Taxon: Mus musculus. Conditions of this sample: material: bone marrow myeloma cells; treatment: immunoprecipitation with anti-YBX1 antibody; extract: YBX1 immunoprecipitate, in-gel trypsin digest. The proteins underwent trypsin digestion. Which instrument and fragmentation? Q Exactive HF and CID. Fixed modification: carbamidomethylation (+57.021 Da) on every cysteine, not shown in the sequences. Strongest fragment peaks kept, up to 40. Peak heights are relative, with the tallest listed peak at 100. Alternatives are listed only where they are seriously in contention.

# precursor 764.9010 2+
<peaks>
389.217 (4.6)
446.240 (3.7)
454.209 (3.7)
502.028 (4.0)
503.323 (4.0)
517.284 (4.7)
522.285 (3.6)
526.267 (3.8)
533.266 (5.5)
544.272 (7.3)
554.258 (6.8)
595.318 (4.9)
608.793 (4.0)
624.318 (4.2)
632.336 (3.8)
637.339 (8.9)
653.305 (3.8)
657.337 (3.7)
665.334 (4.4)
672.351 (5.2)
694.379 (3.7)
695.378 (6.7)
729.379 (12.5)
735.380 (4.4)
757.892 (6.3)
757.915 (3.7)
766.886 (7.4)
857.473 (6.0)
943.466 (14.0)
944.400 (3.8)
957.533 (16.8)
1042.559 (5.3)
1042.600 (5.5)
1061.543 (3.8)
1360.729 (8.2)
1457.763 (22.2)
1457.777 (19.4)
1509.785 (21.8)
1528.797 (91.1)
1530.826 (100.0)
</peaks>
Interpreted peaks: 554.258 (b7-H2O); 637.339 (y13^2+); 672.351 (y14-NH3^2+); 729.379 (y15^2+); 957.533 (y9); 1360.729 (y14); 1457.763 (y15); 1528.797 (precursor)
Peptide candidates:
* APSASGTPNKETAGLK - 0.75